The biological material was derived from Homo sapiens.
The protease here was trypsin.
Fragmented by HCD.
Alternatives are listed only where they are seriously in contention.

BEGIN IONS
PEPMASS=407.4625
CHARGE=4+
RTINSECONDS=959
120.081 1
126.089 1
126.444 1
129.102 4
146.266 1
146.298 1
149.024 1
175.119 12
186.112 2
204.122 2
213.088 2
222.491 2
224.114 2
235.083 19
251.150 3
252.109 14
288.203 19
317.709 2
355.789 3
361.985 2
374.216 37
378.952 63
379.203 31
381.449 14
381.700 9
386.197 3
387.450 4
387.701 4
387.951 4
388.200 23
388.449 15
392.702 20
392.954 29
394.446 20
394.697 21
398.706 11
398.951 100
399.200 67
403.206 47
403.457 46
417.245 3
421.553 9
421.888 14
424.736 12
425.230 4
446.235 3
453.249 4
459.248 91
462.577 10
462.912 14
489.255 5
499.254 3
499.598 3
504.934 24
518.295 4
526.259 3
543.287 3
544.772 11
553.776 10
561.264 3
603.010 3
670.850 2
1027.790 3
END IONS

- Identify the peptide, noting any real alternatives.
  {"NHLREESSRTEIR": "99%"}

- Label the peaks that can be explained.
    459.248 y(11)+++
  378.952 y(12)++++
  403.206 p-NH3++++
  403.457 p-NH3++++ 13C
  379.203 y(12)++++ 13C
  504.934 y(12)+++
  288.203 y(2)+
  235.083 b(2)-NH3+
  252.109 b(2)+
  421.888 y(10)+++ 13C
  424.736 y(7)++
  175.119 y(1)+
  544.772 y(9)-H2O++
  553.776 y(9)++
  421.553 y(10)+++
  489.255 y(8)++
  518.295 y(4)+
  417.245 y(3)+
  224.114 a(2)+